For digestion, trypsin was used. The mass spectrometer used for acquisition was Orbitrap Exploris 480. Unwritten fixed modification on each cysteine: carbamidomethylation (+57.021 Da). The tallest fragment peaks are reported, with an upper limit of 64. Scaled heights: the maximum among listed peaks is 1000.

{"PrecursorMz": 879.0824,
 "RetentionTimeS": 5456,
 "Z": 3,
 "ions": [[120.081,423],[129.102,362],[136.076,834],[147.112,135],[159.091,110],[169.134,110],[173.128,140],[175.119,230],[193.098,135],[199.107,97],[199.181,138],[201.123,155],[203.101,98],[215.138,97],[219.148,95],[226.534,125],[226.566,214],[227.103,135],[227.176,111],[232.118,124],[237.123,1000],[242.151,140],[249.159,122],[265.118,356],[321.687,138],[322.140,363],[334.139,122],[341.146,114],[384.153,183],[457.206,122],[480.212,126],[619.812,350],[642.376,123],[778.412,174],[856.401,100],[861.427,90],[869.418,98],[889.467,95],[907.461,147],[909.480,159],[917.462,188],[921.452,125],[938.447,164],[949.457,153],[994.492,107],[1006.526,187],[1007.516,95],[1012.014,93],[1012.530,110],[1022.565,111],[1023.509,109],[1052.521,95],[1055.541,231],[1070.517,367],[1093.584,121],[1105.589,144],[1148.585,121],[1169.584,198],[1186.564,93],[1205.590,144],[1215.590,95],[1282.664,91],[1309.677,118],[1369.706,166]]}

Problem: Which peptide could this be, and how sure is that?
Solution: TYGYYLEDNFSLVYEGLKGM[Oxidation]EK (confidence 0.99)

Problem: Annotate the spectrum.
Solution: 120.08 [immonium F], 129.10 [y1-18], 136.08 [immonium Y], 147.11 [y1], 173.13 [internal SL-28], 201.12 [internal SL], 237.12 [a2], 265.12 [b2], 322.14 [b3], 384.15 [internal YGY], 480.21 [y4], 778.41 [y7], 907.46 [y8], 994.49 [y17^2], 1006.53 [y9-64], 1052.52 [y9-18], 1070.52 [y9], 1105.59 [y10-64], 1169.58 [y10], 1282.66 [y11], 1369.71 [y12]

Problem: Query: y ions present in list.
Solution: y1, y4, y7, y8, y9, y10, y11, y12 and y17.

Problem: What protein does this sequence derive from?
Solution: Phosphomannomutase (Ferpe_1295, H9UCY0), residues 446 to 467.

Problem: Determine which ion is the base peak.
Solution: The ion observed at m/z 237.123 is a2. It represents the first 2 residues (TY), charge 1+, minus CO.

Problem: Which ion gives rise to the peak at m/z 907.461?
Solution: The ion y8 gives the peak at m/z 907.461; it corresponds to the last 8 residues (EGLKGMEK), charge 1+.